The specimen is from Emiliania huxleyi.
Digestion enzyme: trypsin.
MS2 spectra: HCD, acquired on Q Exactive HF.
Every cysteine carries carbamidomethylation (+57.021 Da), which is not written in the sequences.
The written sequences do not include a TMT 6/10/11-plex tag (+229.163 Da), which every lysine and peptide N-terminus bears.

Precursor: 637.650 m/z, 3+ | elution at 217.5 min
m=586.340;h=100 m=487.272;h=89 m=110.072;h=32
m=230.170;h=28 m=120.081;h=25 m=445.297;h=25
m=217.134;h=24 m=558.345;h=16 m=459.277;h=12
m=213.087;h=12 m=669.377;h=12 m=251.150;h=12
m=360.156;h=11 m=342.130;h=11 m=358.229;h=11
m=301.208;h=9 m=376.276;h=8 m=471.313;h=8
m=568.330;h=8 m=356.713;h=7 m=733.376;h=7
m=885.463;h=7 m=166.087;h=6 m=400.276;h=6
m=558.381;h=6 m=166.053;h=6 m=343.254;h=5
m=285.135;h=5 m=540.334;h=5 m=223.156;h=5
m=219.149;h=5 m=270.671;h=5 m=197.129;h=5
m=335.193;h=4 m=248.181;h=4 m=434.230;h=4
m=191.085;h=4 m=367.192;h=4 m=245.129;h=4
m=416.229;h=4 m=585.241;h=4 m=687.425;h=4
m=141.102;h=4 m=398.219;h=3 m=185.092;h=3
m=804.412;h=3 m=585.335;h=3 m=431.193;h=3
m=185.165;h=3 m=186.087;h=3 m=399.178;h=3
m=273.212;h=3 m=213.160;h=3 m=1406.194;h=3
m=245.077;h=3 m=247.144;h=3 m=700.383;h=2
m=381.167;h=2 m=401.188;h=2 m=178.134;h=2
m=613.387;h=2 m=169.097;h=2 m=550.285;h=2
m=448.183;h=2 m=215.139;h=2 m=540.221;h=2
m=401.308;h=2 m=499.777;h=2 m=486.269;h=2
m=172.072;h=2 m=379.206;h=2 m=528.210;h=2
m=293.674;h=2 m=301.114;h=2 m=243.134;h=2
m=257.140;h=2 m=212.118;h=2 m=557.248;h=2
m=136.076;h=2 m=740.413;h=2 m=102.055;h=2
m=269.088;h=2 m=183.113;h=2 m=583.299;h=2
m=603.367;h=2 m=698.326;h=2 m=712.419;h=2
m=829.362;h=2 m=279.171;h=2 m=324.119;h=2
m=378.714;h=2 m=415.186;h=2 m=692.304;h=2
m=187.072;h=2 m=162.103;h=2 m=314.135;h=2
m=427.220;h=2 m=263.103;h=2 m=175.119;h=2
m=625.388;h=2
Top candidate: AGEVM(ox)APFDANFHLF
Probability: 0.99
Other contenders: none close
Mods: oxidation on M5
Molecular formula: C86[13C]4H128N19[15N]O24S
Calculated monoisotopic mass: 1909.9236 Da
Termini: one end was not made by the enzyme
Peak identities: 102.055 -> imm E; 110.072 -> imm H; 120.081 -> imm F; 141.102 -> int(AP-CO); 166.087 -> y1; 169.097 -> int(AP); 186.087 -> int(AN); 187.072 -> int(GE); 217.134 -> int(PF-CO); 223.156 -> int(HL-CO); 230.170 -> cleaved tag; 245.129 -> int(PF); 251.150 -> int(HL); 257.140 -> int(FH-CO); 263.103 -> int(FD); 273.212 -> a1; 279.171 -> y2; 285.135 -> int(FH); 301.114 -> int(DAN); 301.208 -> b1; 358.229 -> b2; 360.156 -> int(PFD); 398.219 -> y3-H2O; 399.178 -> int(NFH); 416.229 -> y3; 431.193 -> int(APFD); 448.183 -> int(FDAN); 459.277 -> a3; 487.272 -> b3; 558.345 -> a4; 568.330 -> b4-H2O; 586.340 -> b4; 669.377 -> b5-CH4SO; 692.304 -> int(PFDANF); 733.376 -> b5; 740.413 -> b6-CH4SO; 804.412 -> b6